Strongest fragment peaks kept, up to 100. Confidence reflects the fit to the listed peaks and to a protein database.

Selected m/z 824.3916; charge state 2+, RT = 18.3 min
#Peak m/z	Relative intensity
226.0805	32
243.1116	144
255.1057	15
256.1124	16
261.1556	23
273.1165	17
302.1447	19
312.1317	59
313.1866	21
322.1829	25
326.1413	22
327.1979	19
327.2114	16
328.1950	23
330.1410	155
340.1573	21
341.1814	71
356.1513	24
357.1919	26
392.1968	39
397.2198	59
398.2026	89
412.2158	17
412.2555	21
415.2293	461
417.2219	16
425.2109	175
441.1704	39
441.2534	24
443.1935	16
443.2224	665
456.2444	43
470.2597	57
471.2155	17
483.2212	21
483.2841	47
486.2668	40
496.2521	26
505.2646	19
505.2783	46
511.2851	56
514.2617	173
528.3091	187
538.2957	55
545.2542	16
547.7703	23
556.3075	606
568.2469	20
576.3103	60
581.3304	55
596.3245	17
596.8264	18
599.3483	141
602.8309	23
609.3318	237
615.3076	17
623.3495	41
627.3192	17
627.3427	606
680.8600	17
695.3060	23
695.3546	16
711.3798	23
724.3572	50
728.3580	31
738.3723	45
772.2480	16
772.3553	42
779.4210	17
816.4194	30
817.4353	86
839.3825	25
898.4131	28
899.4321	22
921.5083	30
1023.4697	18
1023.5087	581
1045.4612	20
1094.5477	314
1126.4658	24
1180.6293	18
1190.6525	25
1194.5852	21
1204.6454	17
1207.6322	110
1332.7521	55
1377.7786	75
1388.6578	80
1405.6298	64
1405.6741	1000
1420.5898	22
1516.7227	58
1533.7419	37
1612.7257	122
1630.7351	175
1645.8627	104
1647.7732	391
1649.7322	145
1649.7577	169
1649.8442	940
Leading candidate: NQPNNDFELALMNK - 0.99
PTMs: none | Theoretical neutral mass: 1646.7723 Da | Mass error: -2.2 ppm | Intensity explained: 20% | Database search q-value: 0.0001 | Taxon: Saccharomyces cerevisiae | Neutral mass: 1646.769 Da | Order taken from the database: D6-L9, N13-K14
Assignments:
261.1556 → y2
392.1968 → y3
505.2783 → y4
576.3103 → y5
1194.5852 → y10
1405.6741 → y12
1533.7419 → y13
243.1116 → b2
340.1573 → b3
568.2469 → b5
1388.6578 → y12-NH3
1516.7227 → y13-NH3
226.0805 → b2-NH3
1126.4658 → b10-NH3
1647.7732 → parent

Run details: Sample species: Saccharomyces cerevisiae. Vacuoles were isolated from wild-type and vps35 deletion Saccharomyces cerevisiae grown to stationary phase and analysed by label-free proteomics. The aim was to identify retromer cargoes that accumulate in vacuoles when the retromer subunit Vps35 is missing. Recorded for this sample: strain: BY4741; material: isolated vacuoles; genotype: vps35 deletion; time: stationary phase. For digestion, trypsin was used. Which instrument? timsTOF Pro.